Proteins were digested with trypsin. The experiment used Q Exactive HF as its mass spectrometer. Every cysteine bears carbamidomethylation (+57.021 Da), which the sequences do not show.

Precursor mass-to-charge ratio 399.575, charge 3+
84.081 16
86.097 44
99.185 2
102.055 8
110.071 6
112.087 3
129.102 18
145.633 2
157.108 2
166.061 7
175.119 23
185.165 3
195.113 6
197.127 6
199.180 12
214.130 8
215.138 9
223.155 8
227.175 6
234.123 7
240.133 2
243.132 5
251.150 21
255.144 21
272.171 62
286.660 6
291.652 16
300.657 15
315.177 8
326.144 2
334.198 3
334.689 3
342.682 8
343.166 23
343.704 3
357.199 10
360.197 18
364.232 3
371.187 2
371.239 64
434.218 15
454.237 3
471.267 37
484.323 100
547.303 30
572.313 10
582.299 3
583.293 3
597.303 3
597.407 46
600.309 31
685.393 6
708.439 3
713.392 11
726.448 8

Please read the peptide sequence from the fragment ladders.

Given a precursor m/z of 399.575 and a charge of 3+, the neutral mass equals 1195.703 Da.

y series | from C-terminus | start H2O + H+ (19.018):
y1 175.119: +156.101 = R
y2 272.171: +97.052 = P
y3 371.239: +99.068 = V
y4 484.323: +113.084 = L/I
y5 597.407: +113.084 = L/I
y6 726.448: +129.041 = E
How far from the last y ion to MH+? 470.26 = an unassigned stretch

The b-ion series, read from the N-terminus, with a start of 1.007 (one proton):
b2 214.130: +213.123 = a gap that fits G + R, or N + V (order open)
b4 471.267: +257.137 = a gap that fits E + K, or R + T (order open)
b5 600.309: +129.042 = E
b6 713.392: +113.083 = L/I

That gives <gap 213.123><gap 257.137>ELLVPR; these steps do not settle the rest. L is written for L/I.

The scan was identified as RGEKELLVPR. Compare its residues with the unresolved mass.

213.123 = RG (calculated 213.123)
257.137 = EK (calculated 257.138)
Its calculated mass is 1195.704 Da, and the precursor gives 1195.703.

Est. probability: 0.99
Fragment matches: 175.119 (y1 +R), 272.171 (y2 +P), 371.239 (y3 +V), 484.323 (y4 +L), 597.407 (y5 +L), 726.448 (y6 +E), 214.130 (b2 +RG), 471.267 (b4 +EK), 600.309 (b5 +E), 300.657 (b5++), 713.392 (b6 +L), 357.199 (b6++), 157.108 (y1-H2O), 255.144 (y2-NH3), 708.439 (y6-H2O), 326.144 (b3-NH3), 454.237 (b4-NH3), 582.299 (b5-H2O), 291.652 (b5-H2O++), 315.177 (a3), 572.313 (a5), 685.393 (a6), 197.127 (int. VP), 199.180 (int. LL-CO), 215.138 (int. EL-CO), 227.175 (int. LL), 243.132 (int. EL), 84.081 (imm K-NH3), 86.097 (imm L/I), 102.055 (imm E), 112.087 (imm R-NH3)